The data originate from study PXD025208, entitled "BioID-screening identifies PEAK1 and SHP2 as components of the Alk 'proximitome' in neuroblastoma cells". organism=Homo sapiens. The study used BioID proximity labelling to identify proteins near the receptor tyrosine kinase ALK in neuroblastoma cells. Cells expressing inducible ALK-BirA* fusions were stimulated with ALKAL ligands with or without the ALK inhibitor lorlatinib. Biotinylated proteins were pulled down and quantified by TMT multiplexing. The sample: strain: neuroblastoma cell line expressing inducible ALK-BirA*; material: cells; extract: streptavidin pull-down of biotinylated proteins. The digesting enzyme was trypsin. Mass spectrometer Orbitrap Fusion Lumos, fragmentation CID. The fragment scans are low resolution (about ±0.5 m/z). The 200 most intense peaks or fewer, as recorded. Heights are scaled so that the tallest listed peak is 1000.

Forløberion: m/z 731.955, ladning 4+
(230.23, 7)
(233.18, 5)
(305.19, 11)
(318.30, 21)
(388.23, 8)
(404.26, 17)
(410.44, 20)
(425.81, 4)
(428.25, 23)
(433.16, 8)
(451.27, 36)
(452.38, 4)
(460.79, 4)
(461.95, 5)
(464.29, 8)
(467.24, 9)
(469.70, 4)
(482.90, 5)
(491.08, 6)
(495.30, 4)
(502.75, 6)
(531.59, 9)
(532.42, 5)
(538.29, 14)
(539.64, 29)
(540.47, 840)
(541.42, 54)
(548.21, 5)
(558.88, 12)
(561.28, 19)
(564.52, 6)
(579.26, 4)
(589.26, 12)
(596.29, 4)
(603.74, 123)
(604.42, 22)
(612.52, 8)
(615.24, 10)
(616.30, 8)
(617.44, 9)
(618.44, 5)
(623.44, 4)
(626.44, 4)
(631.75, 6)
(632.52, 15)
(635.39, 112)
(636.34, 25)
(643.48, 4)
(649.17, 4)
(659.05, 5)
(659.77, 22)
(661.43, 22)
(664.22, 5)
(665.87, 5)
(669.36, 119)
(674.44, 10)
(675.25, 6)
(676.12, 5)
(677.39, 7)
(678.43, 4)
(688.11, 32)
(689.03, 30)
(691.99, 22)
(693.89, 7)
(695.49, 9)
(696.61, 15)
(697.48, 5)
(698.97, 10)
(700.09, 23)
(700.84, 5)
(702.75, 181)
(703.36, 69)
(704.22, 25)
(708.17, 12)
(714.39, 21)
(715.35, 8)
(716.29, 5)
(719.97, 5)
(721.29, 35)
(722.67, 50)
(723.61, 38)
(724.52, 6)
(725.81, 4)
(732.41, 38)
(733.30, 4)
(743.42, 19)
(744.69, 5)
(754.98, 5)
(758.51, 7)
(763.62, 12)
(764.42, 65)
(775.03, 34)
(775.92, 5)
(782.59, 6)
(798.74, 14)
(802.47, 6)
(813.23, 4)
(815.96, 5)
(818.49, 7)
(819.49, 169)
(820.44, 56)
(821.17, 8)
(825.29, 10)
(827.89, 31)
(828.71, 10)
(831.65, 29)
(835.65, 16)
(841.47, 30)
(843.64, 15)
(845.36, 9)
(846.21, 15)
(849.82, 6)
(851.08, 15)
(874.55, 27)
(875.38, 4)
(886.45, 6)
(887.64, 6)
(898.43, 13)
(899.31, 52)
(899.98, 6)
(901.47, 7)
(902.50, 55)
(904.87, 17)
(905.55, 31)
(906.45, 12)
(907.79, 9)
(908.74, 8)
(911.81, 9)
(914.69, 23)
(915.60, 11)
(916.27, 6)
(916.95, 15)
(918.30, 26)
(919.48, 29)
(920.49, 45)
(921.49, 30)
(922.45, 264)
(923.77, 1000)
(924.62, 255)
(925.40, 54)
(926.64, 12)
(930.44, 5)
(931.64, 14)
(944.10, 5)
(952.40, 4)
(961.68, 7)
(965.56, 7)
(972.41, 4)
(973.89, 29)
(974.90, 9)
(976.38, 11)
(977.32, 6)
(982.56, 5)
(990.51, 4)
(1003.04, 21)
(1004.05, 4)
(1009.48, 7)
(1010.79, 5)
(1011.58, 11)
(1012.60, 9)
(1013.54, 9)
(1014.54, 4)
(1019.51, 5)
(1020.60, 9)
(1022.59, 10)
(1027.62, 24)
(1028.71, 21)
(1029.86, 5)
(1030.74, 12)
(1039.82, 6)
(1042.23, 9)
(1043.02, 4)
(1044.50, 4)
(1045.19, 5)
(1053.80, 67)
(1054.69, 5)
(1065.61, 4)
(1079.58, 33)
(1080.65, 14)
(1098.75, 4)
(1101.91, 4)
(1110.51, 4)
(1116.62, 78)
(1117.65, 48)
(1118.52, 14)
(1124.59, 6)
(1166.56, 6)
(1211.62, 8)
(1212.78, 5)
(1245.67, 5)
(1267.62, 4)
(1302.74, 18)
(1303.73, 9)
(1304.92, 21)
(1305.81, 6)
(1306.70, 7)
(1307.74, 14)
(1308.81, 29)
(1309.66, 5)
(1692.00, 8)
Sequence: (tmtpro)-VQK(tmtpro)DPSIK(tmtpro)PVTPSPSK(tmtpro) [99%]
Monoisotopic mass: 2923.7853 Da; Explained intensity: 54%; Cleavages seen: 8 of 15; Protein: Inactive tyrosine-protein kinase PEAK1 (PEAK1, Q9H792); Organism: Homo sapiens; Precursor neutral mass: 2923.791 Da; Order taken from the database: V1-D4, P5-S6, P9-V10, P12-S13, P14-S15
Peak annotations:
451.27  y1
635.39  y3
318.30  y3 2+
819.49  y5
920.49  y6
1116.62  y8
775.03  y9 2+
831.65  y10 2+
923.77  y12 2+
1079.58  b4
540.47  b4 2+
603.74  b8 3+
1003.04  b10 2+
669.36  b10 3+
1053.80  b11 2+
702.75  b11 3+
902.50  y6-H2O
452.38  y1 iso1
636.34  y3 iso1
820.44  y5 iso1
921.49  y6 iso1
1080.65  b4 iso1
1117.65  y8 iso1